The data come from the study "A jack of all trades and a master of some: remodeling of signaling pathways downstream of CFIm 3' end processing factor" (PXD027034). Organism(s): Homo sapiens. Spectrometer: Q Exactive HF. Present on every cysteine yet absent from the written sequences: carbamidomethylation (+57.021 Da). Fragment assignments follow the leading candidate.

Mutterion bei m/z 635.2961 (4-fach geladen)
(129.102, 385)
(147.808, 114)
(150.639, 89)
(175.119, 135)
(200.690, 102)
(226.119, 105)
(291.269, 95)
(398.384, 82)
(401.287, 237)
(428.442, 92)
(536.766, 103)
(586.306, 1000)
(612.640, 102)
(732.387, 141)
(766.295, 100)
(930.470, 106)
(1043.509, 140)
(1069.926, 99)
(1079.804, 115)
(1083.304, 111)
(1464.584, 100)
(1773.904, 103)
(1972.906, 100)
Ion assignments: nothing assigned
Rank 1: none found
Measured neutral mass: 2537.155 Da